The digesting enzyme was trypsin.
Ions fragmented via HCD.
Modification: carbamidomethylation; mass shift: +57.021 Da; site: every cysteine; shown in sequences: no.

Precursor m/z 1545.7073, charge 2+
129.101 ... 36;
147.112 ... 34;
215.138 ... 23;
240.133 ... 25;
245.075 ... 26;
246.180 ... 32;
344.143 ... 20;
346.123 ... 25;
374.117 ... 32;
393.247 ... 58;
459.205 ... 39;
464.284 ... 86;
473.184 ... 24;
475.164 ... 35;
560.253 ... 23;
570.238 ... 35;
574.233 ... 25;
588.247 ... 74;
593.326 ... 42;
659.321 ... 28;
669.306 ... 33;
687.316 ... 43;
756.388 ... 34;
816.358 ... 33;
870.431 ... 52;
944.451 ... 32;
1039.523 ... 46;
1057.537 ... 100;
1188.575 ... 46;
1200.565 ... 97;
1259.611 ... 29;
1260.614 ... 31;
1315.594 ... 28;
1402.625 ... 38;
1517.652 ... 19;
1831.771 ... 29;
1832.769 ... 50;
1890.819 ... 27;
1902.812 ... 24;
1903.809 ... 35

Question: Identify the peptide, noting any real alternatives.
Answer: LTEDEVEKLMAGQEDSN[+0.9840]GCINYEAFVK
P(correct): 99%

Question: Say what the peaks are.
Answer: 147.112: y1, 246.180: y2, 393.247: y3, 464.284: y4, 593.326: y5, 756.388: y6, 870.431: y7, 1200.565: y10, 1315.594: y11, 1402.625: y12, 1517.652: y13, 1831.771: y16, 1902.812: y17, 215.138: b2, 459.205: b4, 588.247: b5, 687.316: b6, 816.358: b7, 944.451: b8, 1057.537: b9, 1188.575: b10, 1259.611: b11, 1890.819: b17, 129.101: y1-H2O, 570.238: b5-H2O, 669.306: b6-H2O, 1039.523: b9-H2O, 560.253: a5, 659.321: a6, 245.075: internal ED, 344.143: internal DEV, 346.123: internal TED, 374.117: internal EDE, 473.184: internal EDEV, 475.164: internal TEDE, 1260.614: b11+i, 1832.769: y16+i, 1903.809: y17+i

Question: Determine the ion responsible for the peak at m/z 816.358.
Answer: The m/z 816.358 peak is b7, meaning the first 7 residues (LTEDEVE), charge 1+.

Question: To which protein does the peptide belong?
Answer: Myosin light chain 3 (MYL3, P08590), residues 164 to 190.